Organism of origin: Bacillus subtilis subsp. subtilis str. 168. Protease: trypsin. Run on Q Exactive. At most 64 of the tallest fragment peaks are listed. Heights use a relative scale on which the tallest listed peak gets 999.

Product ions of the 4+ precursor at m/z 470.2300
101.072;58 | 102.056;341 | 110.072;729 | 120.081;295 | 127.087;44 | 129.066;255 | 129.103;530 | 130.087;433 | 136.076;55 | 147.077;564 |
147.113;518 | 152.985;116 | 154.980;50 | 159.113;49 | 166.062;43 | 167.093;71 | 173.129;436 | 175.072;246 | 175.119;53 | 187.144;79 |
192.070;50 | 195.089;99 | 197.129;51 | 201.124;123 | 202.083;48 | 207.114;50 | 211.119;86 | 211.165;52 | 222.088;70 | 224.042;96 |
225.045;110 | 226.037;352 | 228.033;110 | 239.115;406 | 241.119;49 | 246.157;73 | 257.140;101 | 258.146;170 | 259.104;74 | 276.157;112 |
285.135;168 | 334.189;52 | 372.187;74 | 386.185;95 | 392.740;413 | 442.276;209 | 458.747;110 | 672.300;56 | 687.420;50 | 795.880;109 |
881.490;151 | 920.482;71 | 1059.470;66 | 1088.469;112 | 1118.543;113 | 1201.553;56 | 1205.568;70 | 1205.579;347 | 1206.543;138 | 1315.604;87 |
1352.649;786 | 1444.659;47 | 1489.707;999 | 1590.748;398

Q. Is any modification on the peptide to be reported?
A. No reportable modification.

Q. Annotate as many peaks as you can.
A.
147.113: y1
276.157: y2
458.747: y7 2+
1118.543: y9
1205.579: y10
1352.649: y11
1489.707: y12
1590.748: y13
795.880: y13 2+
175.072: b2
129.103: y1-H2O
130.087: y1-NH3
258.146: y2-H2O
672.300: b12-NH3 2+
147.077: a2
173.129: SI-CO internal
201.124: SI internal
211.119: TH-CO internal
239.115: TH internal
257.140: HF-CO internal
285.135: HF internal
386.185: THF internal
101.072: imm Q
102.056: imm E
110.072: imm H
120.081: imm F

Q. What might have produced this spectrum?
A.
#1 SSITHFSSDQNRELEK	99%

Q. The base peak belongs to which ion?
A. You are looking at y12 at m/z 1489.707, which corresponds to the last 12 residues (HFSSDQNRELEK), charge 1+.

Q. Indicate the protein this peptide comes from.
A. Uncharacterized protein YddK (yddK, P96648), residues 99 to 114.

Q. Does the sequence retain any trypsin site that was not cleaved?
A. 1: after R12.